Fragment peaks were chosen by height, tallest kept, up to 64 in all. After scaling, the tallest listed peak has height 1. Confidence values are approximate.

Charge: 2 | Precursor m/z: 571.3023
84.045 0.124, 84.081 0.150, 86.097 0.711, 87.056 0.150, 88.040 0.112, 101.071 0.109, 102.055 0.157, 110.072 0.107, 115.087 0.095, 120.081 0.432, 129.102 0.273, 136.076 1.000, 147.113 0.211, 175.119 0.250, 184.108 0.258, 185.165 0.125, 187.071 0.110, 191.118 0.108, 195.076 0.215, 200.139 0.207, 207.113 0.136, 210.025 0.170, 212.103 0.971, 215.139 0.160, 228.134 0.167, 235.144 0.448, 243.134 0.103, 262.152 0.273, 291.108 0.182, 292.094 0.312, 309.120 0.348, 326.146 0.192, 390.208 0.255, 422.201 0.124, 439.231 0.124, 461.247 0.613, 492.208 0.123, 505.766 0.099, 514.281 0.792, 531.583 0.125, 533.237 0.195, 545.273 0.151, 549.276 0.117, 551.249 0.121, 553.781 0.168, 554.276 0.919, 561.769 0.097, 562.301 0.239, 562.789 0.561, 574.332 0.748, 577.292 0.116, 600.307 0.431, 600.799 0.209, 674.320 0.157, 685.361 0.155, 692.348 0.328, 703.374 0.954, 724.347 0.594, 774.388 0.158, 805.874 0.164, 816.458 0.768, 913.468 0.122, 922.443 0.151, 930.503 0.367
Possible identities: {"NPNLELAQSR": "99%"}
Modifications: none
Formula: C47H80N16O17
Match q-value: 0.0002
Taxon: Pristionchus pacificus
Precursor neutral mass: 1140.590 Da
Order not fixed by the main ion series: none
Ions assigned: E-H2O immonium 84.045 | L/I immonium 86.097 | a(1) 87.056 | Q immonium 101.071 | E immonium 102.055 | y(1) 175.119 | a(2) 184.108 | b(2)-NH3 195.076 | NL-CO internal 200.139 | b(2) 212.103 | LE-CO internal 215.139 | NL internal 228.134 | LE internal 243.134 | y(2) 262.152 | b(3)-NH3 309.120 | b(3) 326.146 | y(3) 390.208 | b(4)-NH3 422.201 | b(4) 439.231 | y(4) 461.247 | y(9)-NH3^2 505.766 | y(9)^2 514.281 | b(5)-NH3 551.249 | prec-H2O^2 562.301 | prec-NH3^2 562.789 | y(5) 574.332 | y(6)-H2O 685.361 | y(6) 703.374 | y(7) 816.458 | y(8)-NH3 913.468 | y(8) 930.503

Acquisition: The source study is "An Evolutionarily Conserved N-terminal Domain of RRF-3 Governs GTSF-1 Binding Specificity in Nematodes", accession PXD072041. Species in the dataset: Caenorhabditis briggsae and Pristionchus pacificus. Protease for the digest: trypsin. How were the spectra acquired? On Q Exactive Plus, using HCD.